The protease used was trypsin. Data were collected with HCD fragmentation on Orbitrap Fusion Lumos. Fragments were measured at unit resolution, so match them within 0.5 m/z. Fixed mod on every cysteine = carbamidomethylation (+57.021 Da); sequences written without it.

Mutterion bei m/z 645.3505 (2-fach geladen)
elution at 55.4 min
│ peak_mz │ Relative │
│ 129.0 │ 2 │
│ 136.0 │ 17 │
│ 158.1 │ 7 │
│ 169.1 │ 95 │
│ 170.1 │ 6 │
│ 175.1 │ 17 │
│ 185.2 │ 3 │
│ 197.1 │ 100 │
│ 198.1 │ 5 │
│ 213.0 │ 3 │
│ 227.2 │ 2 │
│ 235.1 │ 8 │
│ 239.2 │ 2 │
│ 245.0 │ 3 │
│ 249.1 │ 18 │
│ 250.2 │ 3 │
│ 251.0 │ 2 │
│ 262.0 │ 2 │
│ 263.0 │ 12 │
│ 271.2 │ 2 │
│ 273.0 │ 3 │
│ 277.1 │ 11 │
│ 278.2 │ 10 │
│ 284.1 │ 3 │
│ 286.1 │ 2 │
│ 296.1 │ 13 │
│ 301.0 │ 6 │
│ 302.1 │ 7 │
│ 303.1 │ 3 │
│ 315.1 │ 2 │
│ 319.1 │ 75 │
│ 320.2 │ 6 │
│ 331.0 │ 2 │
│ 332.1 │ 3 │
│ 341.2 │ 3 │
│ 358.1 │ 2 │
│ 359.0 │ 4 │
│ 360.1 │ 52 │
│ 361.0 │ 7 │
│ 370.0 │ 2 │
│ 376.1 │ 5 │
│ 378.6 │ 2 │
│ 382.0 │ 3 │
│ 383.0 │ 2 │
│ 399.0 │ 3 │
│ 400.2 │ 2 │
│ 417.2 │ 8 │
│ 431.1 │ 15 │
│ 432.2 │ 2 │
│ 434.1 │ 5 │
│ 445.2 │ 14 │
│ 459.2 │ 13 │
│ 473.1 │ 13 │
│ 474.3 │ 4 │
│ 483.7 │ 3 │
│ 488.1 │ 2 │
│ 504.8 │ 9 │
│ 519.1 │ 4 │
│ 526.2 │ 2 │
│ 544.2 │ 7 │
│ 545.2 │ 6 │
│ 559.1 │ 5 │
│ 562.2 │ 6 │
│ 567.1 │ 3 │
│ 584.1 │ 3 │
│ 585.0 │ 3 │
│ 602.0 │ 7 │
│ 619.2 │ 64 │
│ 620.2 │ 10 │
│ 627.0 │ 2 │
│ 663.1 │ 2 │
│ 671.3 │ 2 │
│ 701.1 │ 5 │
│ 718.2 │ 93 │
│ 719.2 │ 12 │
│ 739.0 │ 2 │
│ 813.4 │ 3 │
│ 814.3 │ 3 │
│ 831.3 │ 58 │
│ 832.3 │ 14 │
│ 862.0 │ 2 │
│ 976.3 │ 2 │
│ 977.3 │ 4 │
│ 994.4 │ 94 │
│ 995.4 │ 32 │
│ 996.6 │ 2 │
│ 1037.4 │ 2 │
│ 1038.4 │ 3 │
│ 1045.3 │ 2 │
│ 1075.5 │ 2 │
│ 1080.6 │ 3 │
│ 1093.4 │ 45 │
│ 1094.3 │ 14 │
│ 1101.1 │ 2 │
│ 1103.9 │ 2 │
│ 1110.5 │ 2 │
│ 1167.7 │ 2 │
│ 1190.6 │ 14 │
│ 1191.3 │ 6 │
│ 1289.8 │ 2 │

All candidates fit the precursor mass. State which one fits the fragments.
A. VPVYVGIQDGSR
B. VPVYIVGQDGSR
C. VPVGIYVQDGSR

Best fit: B
How many b and y ions does each candidate match? 12 for A, 16 for B and 11 for C.

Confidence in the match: 0.99
Matched peaks:
y1	175.1
y2	262.0
y3	319.1
y4	434.1
y5	562.2
y6	619.2
y7	718.2
y7^2	360.1
y8	831.3
y9	994.4
y10	1093.4
y11	1190.6
b2	197.1
b3	296.1
b4	459.2
y1-NH3	158.1
y2-NH3	245.0
y3-NH3	302.1
y4-NH3	417.2
y7-NH3	701.1
y8-H2O	813.4
y10-H2O	1075.5
a2	169.1
a4	431.1
imm. Y	136.0
y6 isotope	620.2
y7 isotope	719.2
y8 isotope	832.3
y9 isotope	995.4
y10 isotope	1094.3